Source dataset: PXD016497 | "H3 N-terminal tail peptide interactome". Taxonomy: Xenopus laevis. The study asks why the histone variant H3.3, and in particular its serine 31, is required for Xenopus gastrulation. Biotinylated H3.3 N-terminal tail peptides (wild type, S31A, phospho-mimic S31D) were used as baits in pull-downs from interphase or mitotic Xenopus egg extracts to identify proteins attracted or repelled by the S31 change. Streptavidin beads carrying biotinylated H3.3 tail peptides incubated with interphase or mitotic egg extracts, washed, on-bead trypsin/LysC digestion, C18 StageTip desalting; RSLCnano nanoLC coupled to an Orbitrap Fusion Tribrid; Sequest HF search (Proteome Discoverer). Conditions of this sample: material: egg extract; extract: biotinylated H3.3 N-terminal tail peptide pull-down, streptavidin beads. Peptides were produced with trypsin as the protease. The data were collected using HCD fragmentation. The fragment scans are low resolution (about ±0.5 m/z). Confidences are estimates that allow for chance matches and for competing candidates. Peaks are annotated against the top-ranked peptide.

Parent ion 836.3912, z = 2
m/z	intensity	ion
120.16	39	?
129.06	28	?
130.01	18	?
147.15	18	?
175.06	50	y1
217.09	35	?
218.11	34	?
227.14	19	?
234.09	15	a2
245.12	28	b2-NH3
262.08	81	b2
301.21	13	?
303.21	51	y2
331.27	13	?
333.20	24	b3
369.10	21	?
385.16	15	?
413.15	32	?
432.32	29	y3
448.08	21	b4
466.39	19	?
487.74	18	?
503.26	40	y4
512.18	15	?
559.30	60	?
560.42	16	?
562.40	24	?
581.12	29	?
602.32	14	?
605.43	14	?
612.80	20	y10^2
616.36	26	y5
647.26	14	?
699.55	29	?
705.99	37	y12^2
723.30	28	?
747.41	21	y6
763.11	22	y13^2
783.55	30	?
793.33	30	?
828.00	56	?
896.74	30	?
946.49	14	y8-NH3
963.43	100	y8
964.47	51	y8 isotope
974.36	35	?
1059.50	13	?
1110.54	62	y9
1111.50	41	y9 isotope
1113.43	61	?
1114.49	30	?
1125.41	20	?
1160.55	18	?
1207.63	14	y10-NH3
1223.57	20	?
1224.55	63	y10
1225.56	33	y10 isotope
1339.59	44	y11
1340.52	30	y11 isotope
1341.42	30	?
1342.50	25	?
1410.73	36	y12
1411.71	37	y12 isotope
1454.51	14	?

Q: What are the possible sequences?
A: FNADNFESMLAEKR (prob. 99%)

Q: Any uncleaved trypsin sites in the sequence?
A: 1 missed: after K13.

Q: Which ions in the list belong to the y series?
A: y1, y2, y3, y4, y5, y6, y8, y9, y10, y11, y12 and y13.

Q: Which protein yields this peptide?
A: Rpl10-prov protein (rpl10.S, Q7ZXK4), residues 176 to 189.

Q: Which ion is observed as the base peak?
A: m/z 963.43: y8, the last 8 residues (ESMLAEKR), charge 1+.